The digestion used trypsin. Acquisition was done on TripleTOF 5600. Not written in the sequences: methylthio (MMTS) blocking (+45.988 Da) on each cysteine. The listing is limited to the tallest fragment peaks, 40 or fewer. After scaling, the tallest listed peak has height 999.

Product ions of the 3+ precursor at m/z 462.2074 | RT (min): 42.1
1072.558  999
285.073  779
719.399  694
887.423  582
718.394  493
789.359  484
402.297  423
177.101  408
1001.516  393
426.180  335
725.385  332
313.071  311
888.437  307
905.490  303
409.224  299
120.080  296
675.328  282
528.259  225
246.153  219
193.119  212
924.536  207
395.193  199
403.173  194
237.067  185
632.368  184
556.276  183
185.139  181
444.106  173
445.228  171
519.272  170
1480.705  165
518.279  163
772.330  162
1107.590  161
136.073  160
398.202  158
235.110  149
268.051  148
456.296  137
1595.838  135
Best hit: CYALVNHEFSR
Confidence in the match: 0.99
Also possible: none found
PTMs: only the fixed ones
Formula: C60H89N17O17S2
Explained intensity: 42%
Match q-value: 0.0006
Observed mass: 1383.600 Da
Residues whose order the peaks leave open: C1-Y2, H7-E8, F9-R11
Annotated peaks:
ion	m/z
imm(F)	120.080
int(YA)	235.110
a2	285.073
b2	313.071
y6^2	395.193
y3	409.224
y9-NH3^2	528.259
y5	675.328
y6-NH3	772.330
y6	789.359
y7	888.437
y8	1001.516
y9	1072.558